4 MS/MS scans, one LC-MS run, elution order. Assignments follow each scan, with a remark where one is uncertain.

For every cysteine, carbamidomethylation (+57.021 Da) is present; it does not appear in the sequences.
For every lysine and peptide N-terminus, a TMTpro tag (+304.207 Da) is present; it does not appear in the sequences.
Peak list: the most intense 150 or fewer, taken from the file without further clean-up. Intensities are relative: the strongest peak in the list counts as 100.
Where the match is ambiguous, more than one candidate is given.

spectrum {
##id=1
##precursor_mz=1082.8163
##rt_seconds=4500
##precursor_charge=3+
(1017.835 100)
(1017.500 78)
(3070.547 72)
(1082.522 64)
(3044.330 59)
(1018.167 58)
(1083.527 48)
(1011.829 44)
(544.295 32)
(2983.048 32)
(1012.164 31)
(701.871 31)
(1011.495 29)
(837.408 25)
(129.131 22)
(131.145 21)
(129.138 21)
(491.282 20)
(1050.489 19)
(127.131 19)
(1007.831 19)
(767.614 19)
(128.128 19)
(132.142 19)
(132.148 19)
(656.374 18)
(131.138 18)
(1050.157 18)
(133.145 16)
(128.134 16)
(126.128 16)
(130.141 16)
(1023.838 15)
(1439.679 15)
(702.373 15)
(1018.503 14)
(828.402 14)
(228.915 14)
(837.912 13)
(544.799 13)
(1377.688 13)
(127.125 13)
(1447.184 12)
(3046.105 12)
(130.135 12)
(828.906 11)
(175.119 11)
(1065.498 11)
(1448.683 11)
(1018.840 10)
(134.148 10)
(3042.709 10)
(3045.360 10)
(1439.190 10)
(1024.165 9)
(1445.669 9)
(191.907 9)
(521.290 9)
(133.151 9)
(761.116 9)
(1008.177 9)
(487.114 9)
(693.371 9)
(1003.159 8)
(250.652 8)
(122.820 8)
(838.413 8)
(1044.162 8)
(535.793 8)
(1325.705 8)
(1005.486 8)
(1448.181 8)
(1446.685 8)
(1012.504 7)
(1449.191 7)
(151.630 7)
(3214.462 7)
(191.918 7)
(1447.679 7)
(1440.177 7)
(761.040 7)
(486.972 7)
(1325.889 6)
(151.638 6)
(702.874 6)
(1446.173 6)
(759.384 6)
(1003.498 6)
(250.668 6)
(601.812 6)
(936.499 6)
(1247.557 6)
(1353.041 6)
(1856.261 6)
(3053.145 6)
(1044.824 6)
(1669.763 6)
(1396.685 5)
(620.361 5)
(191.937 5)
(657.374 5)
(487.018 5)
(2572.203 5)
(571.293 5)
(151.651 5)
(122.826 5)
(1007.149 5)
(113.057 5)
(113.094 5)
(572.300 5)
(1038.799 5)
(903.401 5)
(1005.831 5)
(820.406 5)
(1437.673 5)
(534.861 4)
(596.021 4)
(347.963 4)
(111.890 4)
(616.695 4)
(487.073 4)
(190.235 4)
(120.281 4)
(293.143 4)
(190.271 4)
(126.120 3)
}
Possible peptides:
#1 SEVTSQS[Phospho]GLSNSS[Phospho]DSLDSSTRPPSVTR via the M+1 peak (prob. 0.35)
#2 SEVTSQS[Phospho]GLSNS[Phospho]SDSLDSSTRPPSVTR via the M+1 peak (prob. 0.30)
Positional isomers that this scan does not fully resolve.
Peaks accounted for, assuming the first:
- y10++, 544.295
- y13++, 701.871
- y16-H3PO4++, 837.408
- reporter, 129.131
- reporter, 131.145
- reporter, 129.138
- reporter, 127.131
- reporter, 128.128
- reporter, 132.142
- reporter, 132.148
- y6+, 656.374
- reporter, 131.138
- reporter, 133.145
- reporter, 128.134
- reporter, 126.128
- reporter, 130.141
- y13++ isotope, 702.373
- y16-H3PO4++ isotope, 837.912
- y10++ isotope, 544.799
- reporter, 127.125
- reporter, 130.135
- y1+, 175.119
- reporter, 134.148
- b2+, 521.290
- reporter, 133.151
- y16-H3PO4++ 2nd isotope, 838.413
- y13++ 2nd isotope, 702.874
- y14++, 759.384
- y11++, 601.812
- b6+, 936.499
- b3+, 620.361
- y6+ isotope, 657.374
- reporter, 126.120

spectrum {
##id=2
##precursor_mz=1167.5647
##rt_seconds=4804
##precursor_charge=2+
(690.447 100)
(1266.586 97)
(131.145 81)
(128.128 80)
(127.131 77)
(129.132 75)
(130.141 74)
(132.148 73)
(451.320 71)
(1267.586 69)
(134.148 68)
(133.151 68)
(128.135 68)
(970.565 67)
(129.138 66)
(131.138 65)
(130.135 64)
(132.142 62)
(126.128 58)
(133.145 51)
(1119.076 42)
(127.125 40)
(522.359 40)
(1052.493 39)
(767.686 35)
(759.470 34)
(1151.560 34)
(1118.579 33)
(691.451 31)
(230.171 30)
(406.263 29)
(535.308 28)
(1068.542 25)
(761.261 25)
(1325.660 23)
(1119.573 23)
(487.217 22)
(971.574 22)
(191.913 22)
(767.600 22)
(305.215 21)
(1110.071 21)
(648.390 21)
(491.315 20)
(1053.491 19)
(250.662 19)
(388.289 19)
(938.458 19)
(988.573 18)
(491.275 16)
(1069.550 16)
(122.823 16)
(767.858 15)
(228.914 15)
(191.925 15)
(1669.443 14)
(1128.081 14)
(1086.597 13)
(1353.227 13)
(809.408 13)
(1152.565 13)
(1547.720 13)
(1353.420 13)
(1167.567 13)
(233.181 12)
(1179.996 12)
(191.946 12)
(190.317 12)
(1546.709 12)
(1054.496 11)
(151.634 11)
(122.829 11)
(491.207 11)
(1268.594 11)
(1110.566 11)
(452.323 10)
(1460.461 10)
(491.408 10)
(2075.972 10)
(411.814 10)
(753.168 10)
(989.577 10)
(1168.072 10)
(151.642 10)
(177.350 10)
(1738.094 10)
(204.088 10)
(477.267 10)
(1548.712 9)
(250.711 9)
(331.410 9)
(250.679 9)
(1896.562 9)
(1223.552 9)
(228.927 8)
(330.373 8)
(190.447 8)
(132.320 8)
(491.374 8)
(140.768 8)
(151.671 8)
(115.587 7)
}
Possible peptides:
#1 TELCEN[Deamidated]VDPNS[Phospho]PAAK (prob. 0.90)
Backbone bonds with an ion: 9 of 14; Protein: Metabotropic glutamate receptor 7 (Grm7, Q68ED2); Protein's organism: Mus musculus
Peaks accounted for:
- y4+, 690.447
- b8+, 1266.586
- reporter, 131.145
- reporter, 128.128
- reporter, 127.131
- reporter, 129.132
- reporter, 130.141
- reporter, 132.148
- y1+, 451.320
- b8+ isotope, 1267.586
- reporter, 134.148
- reporter, 133.151
- reporter, 128.135
- y7-H3PO4+, 970.565
- reporter, 129.138
- reporter, 131.138
- reporter, 130.135
- reporter, 132.142
- reporter, 126.128
- reporter, 133.145
- precursor-H3PO4++ isotope, 1119.076
- reporter, 127.125
- y2+, 522.359
- b6+, 1052.493
- y5-H3PO4+, 759.470
- b7+, 1151.560
- precursor-H3PO4++, 1118.579
- y4+ isotope, 691.451
- b1+, 406.263
- b2+, 535.308
- y7+, 1068.542
- precursor-H3PO4++ 2nd isotope, 1119.573
- y7-H3PO4+ isotope, 971.574
- tag ion, 305.215
- b3+, 648.390
- b6+ isotope, 1053.491
- y7+ isotope, 1069.550
- b7+ isotope, 1152.565
- b11-H3PO4+ isotope, 1547.720
- precursor++, 1167.567
- b11-H3PO4+, 1546.709
- b6+ 2nd isotope, 1054.496
- b8+ 2nd isotope, 1268.594
- y1+ isotope, 452.323
- precursor++ isotope, 1168.072
- b11-H3PO4+ 2nd isotope, 1548.712

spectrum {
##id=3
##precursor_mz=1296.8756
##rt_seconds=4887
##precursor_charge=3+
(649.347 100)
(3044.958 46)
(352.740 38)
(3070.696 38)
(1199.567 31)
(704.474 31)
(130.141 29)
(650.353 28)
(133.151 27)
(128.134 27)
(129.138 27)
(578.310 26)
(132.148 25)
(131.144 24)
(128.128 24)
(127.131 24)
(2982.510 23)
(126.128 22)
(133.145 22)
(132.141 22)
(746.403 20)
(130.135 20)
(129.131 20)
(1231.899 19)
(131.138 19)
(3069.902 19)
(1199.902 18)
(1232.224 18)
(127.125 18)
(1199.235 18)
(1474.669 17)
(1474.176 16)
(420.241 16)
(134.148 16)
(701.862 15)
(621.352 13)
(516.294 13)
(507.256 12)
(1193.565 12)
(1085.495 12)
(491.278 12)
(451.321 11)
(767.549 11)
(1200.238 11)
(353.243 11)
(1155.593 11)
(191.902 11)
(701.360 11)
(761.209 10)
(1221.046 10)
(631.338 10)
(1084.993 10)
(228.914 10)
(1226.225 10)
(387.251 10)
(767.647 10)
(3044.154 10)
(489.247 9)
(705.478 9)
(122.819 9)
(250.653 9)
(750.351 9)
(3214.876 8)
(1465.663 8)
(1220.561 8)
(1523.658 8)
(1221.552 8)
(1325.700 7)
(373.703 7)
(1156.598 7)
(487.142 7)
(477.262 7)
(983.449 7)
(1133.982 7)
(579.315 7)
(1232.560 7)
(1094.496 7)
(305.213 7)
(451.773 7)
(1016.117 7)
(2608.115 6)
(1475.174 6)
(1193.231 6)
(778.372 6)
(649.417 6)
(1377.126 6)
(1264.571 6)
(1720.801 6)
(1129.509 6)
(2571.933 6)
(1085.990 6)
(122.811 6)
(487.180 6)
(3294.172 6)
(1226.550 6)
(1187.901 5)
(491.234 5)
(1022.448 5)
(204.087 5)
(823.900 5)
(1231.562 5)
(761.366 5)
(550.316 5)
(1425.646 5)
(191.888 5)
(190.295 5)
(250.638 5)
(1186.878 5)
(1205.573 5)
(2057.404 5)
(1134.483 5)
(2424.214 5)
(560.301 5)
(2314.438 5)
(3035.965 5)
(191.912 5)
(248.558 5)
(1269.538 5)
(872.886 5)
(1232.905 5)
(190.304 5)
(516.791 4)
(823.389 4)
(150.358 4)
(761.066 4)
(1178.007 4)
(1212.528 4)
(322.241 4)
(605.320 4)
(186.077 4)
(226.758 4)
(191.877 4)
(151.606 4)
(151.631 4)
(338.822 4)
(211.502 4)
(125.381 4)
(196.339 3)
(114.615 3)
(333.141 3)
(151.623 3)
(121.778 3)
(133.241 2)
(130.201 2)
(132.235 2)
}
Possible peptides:
#1 DGTAPPPQSPSS[Phospho]PGSGQDEDWS[Phospho]DEES[Phospho]PRK (prob. 0.45)
#2 DGTAPPPQSPSSPGS[Phospho]GQDEDWS[Phospho]DEES[Phospho]PRK (prob. 0.20)
#3 DGTAPPPQSPS[Phospho]SPGSGQDEDWS[Phospho]DEES[Phospho]PRK (prob. 0.15)
#4 DGTAPPPQS[Phospho]PSSPGSGQDEDWS[Phospho]DEES[Phospho]PRK (prob. 0.05)
Positional isomers that this scan does not fully resolve.
Protein: Protein kinase C and casein kinase II substrate protein 3 (Pacsin3, Q99JB8); Protein's organism: Mus musculus
Peaks accounted for, assuming the first:
- b4+, 649.347
- y3++, 352.740
- y3+, 704.474
- reporter, 130.141
- b4+ isotope, 650.353
- reporter, 133.151
- reporter, 128.134
- reporter, 129.138
- b3+, 578.310
- reporter, 132.148
- reporter, 131.144
- reporter, 128.128
- reporter, 127.131
- reporter, 126.128
- reporter, 133.145
- reporter, 132.141
- b5+, 746.403
- reporter, 130.135
- reporter, 129.131
- reporter, 131.138
- reporter, 127.125
- b1+, 420.241
- reporter, 134.148
- a4+, 621.352
- y6-H3PO4++, 516.294
- internal-PPPQS, 507.256
- y1+, 451.321
- y3++ isotope, 353.243
- b9+, 1155.593
- b4-H2O+, 631.338
- y4-H3PO4++, 387.251
- y3+ isotope, 705.478
- y9-H3PO4++, 750.351
- b9+ isotope, 1156.598
- b2+, 477.262
- b3+ isotope, 579.315
- tag ion, 305.213
- y5-H3PO4++, 451.773
- a3+, 550.316
- b3-H2O+, 560.301
- y6-H3PO4++ isotope, 516.791

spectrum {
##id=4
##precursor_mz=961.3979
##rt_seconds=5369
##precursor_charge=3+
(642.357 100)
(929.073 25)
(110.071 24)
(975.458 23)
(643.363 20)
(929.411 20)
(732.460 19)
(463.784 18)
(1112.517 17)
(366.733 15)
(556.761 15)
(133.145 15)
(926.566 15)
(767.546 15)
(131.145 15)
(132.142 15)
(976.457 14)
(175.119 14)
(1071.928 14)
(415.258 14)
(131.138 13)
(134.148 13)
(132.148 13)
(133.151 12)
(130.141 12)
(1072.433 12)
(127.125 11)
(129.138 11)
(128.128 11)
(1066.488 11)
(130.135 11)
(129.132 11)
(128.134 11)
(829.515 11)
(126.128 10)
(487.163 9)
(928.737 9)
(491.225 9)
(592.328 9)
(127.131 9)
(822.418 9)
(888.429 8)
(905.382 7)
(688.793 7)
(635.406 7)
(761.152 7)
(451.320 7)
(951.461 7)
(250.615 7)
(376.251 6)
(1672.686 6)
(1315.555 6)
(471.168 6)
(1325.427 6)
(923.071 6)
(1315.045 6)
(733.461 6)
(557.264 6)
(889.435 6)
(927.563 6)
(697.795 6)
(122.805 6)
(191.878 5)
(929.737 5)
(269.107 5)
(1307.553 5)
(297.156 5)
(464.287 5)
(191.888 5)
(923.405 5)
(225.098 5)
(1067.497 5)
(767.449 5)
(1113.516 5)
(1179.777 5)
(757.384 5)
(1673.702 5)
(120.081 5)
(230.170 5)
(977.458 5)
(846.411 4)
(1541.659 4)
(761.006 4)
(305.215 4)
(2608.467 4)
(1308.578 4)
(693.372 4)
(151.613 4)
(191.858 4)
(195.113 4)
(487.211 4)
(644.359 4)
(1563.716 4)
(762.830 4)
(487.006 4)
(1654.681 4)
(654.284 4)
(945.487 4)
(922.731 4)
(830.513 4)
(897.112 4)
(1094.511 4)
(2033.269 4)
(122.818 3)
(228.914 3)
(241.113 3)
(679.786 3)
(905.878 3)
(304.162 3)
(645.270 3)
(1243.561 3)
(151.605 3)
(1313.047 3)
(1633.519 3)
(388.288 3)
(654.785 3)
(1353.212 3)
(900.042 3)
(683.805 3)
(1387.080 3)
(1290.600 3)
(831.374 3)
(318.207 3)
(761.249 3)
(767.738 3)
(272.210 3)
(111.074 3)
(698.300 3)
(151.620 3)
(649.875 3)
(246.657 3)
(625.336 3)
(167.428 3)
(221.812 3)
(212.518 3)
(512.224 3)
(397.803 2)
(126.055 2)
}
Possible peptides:
#1 ASETEEN[Deamidated]GS[Phospho]DSFMHSMDPQLER (prob. 0.90)
Backbone bonds with an ion: 14 of 21; Protein: Dynamin-1 (Dnm1, P39053); Protein's organism: Mus musculus
Peaks accounted for:
- y5+, 642.357
- precursor-H3PO4+++ isotope, 929.073
- Imm-H, 110.071
- y8+, 975.458
- y5+ isotope, 643.363
- precursor-H3PO4+++ 2nd isotope, 929.411
- y9+, 1112.517
- y9++, 556.761
- reporter, 133.145
- reporter, 131.145
- reporter, 132.142
- y8+ isotope, 976.457
- y1+, 175.119
- b17-H3PO4++, 1071.928
- reporter, 131.138
- reporter, 134.148
- reporter, 132.148
- reporter, 133.151
- reporter, 130.141
- b17-H3PO4++ isotope, 1072.433
- reporter, 127.125
- reporter, 129.138
- reporter, 128.128
- b7+, 1066.488
- reporter, 130.135
- reporter, 129.132
- reporter, 128.134
- reporter, 126.128
- precursor-H3PO4+++, 928.737
- b3+, 592.328
- reporter, 127.131
- b5+, 822.418
- y7+, 888.429
- b14-H3PO4++, 905.382
- b6+, 951.461
- b1+, 376.251
- b13-H3PO4+, 1672.686
- internal-HSMD, 471.168
- y9++ isotope, 557.264
- y7+ isotope, 889.435
- internal-MH, 269.107
- b10-H3PO4+, 1307.553
- internal-HS, 225.098
- b7+ isotope, 1067.497
- y9+ isotope, 1113.516
- y6+, 757.384
- b13-H3PO4+ isotope, 1673.702
- Imm-F, 120.081
- y8+ 2nd isotope, 977.458
- b12-H3PO4+, 1541.659
- tag ion, 305.215
- b4+, 693.372
- y9-H2O+, 1094.511
- internal-MH-CO, 241.113
- b14-H3PO4++ isotope, 905.878
- y2+, 304.162
- y10+, 1243.561
- Imm-H isotope, 111.074
- y5-NH3+, 625.336

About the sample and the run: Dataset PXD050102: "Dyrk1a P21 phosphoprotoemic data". Organism: Mus musculus. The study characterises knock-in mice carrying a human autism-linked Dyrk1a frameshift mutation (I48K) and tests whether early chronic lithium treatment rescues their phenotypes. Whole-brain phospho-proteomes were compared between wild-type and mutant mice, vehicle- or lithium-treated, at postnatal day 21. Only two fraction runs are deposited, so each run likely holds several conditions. The sample: material: whole brain; time: postnatal day 21; extract: phosphopeptide immunoaffinity enrichment. Digest: trypsin. Fragmentation was carried out by HCD, with Orbitrap Fusion as the instrument.